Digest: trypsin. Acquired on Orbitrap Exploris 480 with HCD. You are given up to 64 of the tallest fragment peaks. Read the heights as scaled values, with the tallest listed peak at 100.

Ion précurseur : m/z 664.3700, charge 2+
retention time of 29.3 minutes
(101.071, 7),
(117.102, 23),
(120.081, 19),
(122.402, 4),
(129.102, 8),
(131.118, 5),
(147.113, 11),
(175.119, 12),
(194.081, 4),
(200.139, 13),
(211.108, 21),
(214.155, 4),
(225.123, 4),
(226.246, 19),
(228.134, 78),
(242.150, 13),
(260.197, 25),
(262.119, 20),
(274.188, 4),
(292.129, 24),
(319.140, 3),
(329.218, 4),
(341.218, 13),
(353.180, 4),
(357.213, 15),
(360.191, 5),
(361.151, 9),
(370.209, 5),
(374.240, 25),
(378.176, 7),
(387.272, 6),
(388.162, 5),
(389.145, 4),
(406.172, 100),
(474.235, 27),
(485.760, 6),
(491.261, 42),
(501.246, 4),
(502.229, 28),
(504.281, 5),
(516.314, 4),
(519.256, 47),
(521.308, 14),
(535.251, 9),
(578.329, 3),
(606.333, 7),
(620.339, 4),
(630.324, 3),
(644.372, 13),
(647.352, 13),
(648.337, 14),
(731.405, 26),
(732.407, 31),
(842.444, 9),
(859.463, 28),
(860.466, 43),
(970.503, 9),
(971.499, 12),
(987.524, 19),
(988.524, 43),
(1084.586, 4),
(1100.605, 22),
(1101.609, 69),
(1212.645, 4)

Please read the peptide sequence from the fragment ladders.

The precursor sits at m/z 664.3700 with charge 2+, so the neutral mass is 1326.725 Da.

y series, C-terminal residue first, counted from water plus a proton (19.018):
y1 175.119: +156.101 = R
y2 274.188: +99.069 = V
y3 387.272: +113.084 = L/I
y4 516.314: +129.042 = E
y 644.372: +128.058 = maybe Q, or A + G; order not shown
y 731.405: +87.033 = S
y 859.463: +128.058 = Q
y 987.524: +128.061 = Q
y 1100.605: +113.081 = L/I
Spacing between the final y ion and MH+: 227.13 = maybe A + R, or L/I + N, or Q + V; order not shown

We read the b series from the N-terminus, starting from a proton (1.007):
b2 228.134: +227.127 = maybe A + R, or L/I + N, or Q + V; order not shown
b3 341.218: +113.084 = L/I

From these steps alone: <gap 227.127>LQQS<gap 128.058>ELVR. L stands for leucine or isoleucine, which have the same mass.

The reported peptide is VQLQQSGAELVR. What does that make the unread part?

Gap 227.127 -> VQ (227.127)
Gap 128.058 -> GA (128.059)
The whole peptide comes to 1326.726 Da, against 1326.725 measured.

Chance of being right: 99%
Fragment ions: 175.119 y1, 274.188 y2, 387.272 y3, 516.314 y4, 644.372 y6, 731.405 y7, 859.463 y8, 987.524 y9, 1100.605 y10, 228.134 b2, 341.218 b3, 842.444 y8-NH3, 970.503 y9-NH3, 211.108 b2-NH3, 200.139 a2, 370.209 int QLQ, 101.071 immonium Q